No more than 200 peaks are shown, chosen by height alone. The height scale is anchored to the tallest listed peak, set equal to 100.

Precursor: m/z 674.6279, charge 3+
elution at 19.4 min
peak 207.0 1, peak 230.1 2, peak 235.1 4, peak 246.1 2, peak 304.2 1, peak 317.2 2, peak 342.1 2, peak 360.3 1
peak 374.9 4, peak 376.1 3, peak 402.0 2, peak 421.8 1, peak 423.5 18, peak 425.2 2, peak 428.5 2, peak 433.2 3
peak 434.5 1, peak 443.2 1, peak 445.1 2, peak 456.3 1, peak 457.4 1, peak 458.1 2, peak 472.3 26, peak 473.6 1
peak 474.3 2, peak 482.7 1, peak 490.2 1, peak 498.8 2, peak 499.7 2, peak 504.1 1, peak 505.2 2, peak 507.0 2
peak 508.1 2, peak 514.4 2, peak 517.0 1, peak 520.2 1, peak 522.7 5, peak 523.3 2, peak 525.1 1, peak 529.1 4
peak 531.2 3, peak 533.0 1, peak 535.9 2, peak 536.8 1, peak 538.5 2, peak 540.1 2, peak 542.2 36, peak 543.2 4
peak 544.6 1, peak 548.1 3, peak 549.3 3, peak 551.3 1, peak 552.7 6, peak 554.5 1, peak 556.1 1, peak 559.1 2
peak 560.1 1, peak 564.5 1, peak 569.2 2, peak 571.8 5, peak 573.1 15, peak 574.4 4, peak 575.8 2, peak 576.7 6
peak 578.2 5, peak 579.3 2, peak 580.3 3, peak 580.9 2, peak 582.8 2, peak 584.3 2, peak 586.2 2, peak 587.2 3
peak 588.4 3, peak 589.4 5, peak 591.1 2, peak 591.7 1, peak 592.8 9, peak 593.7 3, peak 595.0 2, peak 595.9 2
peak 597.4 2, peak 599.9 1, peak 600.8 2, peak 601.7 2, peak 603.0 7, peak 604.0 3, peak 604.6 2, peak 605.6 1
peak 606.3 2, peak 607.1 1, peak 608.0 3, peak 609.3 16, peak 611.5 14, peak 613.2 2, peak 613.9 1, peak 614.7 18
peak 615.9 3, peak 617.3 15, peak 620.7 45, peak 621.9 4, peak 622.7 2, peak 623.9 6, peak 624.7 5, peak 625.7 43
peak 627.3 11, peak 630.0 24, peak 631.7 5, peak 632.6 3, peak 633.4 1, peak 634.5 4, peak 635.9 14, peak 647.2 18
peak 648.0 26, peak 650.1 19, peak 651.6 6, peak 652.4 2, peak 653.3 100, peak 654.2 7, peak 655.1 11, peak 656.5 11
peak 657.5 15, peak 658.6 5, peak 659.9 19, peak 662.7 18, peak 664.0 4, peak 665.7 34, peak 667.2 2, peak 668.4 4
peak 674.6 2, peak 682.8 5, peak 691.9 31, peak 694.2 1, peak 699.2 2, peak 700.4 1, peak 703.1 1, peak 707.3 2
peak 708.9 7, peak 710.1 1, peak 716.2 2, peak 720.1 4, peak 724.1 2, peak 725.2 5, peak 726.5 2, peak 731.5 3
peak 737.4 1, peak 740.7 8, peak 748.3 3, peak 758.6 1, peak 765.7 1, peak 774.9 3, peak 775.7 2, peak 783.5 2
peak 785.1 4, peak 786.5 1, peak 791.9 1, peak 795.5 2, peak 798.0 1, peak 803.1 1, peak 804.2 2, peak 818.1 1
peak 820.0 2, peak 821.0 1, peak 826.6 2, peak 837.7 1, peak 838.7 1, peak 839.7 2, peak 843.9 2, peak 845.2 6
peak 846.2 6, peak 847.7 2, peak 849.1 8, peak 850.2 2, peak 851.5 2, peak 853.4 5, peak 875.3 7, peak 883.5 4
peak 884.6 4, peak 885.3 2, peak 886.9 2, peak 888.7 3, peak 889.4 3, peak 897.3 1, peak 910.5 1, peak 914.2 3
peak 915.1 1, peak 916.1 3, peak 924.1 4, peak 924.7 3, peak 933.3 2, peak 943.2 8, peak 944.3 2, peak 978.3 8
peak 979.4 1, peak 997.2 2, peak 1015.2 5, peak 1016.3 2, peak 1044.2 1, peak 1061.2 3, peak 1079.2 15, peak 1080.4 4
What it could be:
  [TMT6plex]-PMDM[Oxidation]EETPHS[Phospho]PQAAR (confidence 60%)
  [TMT6plex]-PM[Oxidation]DMEETPHS[Phospho]PQAAR (confidence 35%)
These differ only in where the modification sits.
Species: Mus musculus
Precursor neutral mass: 2020.862 Da
Fragment matches (best match): 317.2 -> y3; 423.5 -> y7++; 458.1 -> b2; 472.3 -> y8++; 542.2 -> y5; 543.2 -> y5 isotope; 573.1 -> b3; 657.5 -> b9++; 691.9 -> b10-H3PO4++; 720.1 -> b4; 740.7 -> b10++ or b11-H3PO4++; 875.3 -> b14-H3PO4++; 943.2 -> y8; 944.3 -> y8 isotope; 978.3 -> b6; 979.4 -> b6 isotope; 1079.2 -> b7; 1080.4 -> b7 isotope

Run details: Biological source: Mus musculus. Experimental condition: strain: Collaborative Cross strains (mixed in multiplex); material: liver; treatment: fasted 6 hours; extract: Fe-NTA phosphopeptide enrichment; multiplexed samples: male and female mice of 58 Collaborative Cross strains plus pooled reference. The protease used was trypsin. Fragmentation type: CID. Fragment masses are of low resolution, good to about 0.5 m/z.